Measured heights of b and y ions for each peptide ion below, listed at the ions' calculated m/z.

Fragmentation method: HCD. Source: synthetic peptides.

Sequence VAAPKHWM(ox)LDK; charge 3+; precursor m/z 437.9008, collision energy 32
147.1128: 77 y1; 171.1128: 82 b2; 262.1397: 34 y2; 375.2238: 18 y3
423.2024: 24 y6(2+); 487.2498: 26 y7(2+); 522.2592: 21 y4; 535.7762: 100 y8(2+)
571.2948: 21 y9(2+); 606.8134: 36 y10(2+); 708.3385: 37 y5; 845.3975: 75 y6
973.4924: 14 y7; 1070.5452: 7 y8

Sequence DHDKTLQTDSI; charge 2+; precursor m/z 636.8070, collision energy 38
110.0706: 17 immonium H; 132.1019: 25 y1; 219.1339: 52 y2; 253.0931: 100 b2
355.6770: 4 b6(2+); 368.1201: 41 b3; 419.7063: 3 b7(2+); 470.2302: 5 b8(2+)
496.2150: 17 b4; 527.7437: 5 b9(2+); 597.2627: 20 b5; 710.3468: 17 b6
838.4053: 12 b7; 939.4531: 5 b8

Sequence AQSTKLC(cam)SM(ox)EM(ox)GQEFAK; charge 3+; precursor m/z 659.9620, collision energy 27
147.1128: 4 y1; 200.1030: 33 b2; 218.1499: 4 y2; 287.1350: 3 b3
365.2183: 5 y3; 413.6918: 2 y7(2+); 478.2131: 2 y8(2+); 494.2609: 3 y4
551.7308: 2 y9(2+); 576.7548: 2 b10(2+); 595.2468: 3 y10(2+); 622.3195: 1 y5
629.3617: 2 b6; 675.2621: 3 y11(2+); 679.3409: 11 y6; 731.8042: 1 y12(2+)
789.3923: 2 b7; 795.8517: 5 y13(2+); 807.3339: 2 b14(2+); 826.3763: 8 y7
846.3755: 12 y14(2+); 876.4244: 1 b8; 889.8915: 100 y15(2+); 955.4189: 7 y8
1023.4598: 1 b9; 1102.4543: 1 y9; 1189.4863: 2 y10; 1349.5171: 1 y11

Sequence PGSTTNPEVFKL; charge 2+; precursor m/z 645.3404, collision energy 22
132.1019: 5 y1; 155.0815: 27 b2; 242.1135: 17 b3; 260.1969: 65 y2
343.1612: 14 b4; 407.2653: 64 y3; 444.2089: 12 b5; 506.3337: 18 y4
558.2518: 60 b6; 579.7931: 14 b11(2+); 596.8140: 4 y11(2+); 635.3763: 4 y5
732.4291: 89 y6; 784.3472: 26 b8; 846.4720: 30 y7; 883.4156: 86 b9
947.5197: 29 y8; 1030.4840: 100 b10; 1048.5674: 19 y9; 1135.5994: 34 y10
1158.5790: 6 b11; 1192.6208: 37 y11

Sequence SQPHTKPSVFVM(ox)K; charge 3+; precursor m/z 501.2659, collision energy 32
147.1128: 12 y1; 216.0979: 88 b2; 276.1323: 4 b5(2+); 294.1482: 24 y2
393.2166: 12 y3; 412.2227: 20 y7(2+); 526.7941: 8 y9(2+); 540.2850: 24 y4
595.3235: 40 y10(2+); 639.3535: 8 y5; 643.8499: 100 y11(2+); 726.3855: 8 y6
823.4382: 40 y7; 951.5332: 12 y8; 1052.5809: 20 y9

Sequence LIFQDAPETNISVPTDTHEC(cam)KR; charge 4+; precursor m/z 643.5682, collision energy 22
227.1754: 9 b2; 374.2438: 2 b3; 381.8452: 5 y9(3+); 414.8680: 2 y10(3+)
415.7005: 1 y6(2+); 481.5734: 2 y12(3+); 502.3024: 3 b4; 553.2703: 3 y14(3+)
572.2642: 80 y9(2+); 617.3293: 5 b5; 621.7984: 25 y10(2+); 628.6354: 11 y16(3+)
652.3145: 1 y17(3+); 665.3145: 100 y11(2+); 688.3665: 15 b6; 721.8564: 17 y12(2+)
778.8779: 10 y13(2+); 782.3657: 3 y20(3+); 829.4017: 5 y14(2+); 830.3937: 3 y6
914.4618: 8 b8; 942.4495: 4 y16(2+); 1015.5095: 3 b9; 1035.4814: 2 y18(2+)
1129.5524: 12 b10; 1143.5211: 2 y9

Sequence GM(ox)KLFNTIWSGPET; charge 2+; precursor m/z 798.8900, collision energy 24
120.0655: 1 y1; 205.0641: 7 b2; 249.1081: 2 y2; 333.1591: 9 b3
346.1609: 74 y3; 403.1823: 54 y4; 446.2432: 15 b4; 490.2144: 54 y5
593.3116: 26 b5; 626.3132: 3 b11(2+); 674.8395: 4 b12(2+); 676.2937: 100 y6
707.3545: 19 b6; 739.3608: 16 b13(2+); 789.3777: 16 y7; 808.4022: 16 b7
890.4254: 8 y8; 921.4863: 52 b8; 1004.4683: 10 y9; 1107.5656: 37 b9
1151.5367: 6 y10; 1194.5975: 29 b10; 1251.6190: 25 b11; 1264.6208: 2 y11
1392.7158: 3 y12

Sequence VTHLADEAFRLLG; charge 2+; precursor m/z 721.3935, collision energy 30
189.1234: 2 y2; 201.1234: 4 b2; 338.1823: 60 b3; 451.2664: 24 b4
458.3085: 6 y4; 522.3035: 9 b5; 570.7935: 12 b10(2+); 605.3770: 7 y5
621.3355: 89 y11(2+); 627.3355: 25 b11(2+); 637.3304: 5 b6; 671.8593: 22 y12(2+)
676.4141: 10 y6; 683.8775: 12 b12(2+); 766.3730: 3 b7; 805.4567: 20 y7
837.4101: 2 b8; 920.4836: 30 y8; 991.5208: 100 y9; 1104.6047: 57 y10
1241.6637: 6 y11

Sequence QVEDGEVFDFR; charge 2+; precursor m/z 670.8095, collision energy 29
175.1190: 10 y1; 228.1343: 17 b2; 322.1874: 100 y2; 357.1768: 5 b3
437.2143: 16 y3; 584.2827: 46 y4; 658.2679: 2 b6; 683.3511: 46 y5
812.3937: 13 y6; 869.4152: 53 y7; 984.4421: 48 y8; 1113.4847: 79 y9
1212.5531: 6 y10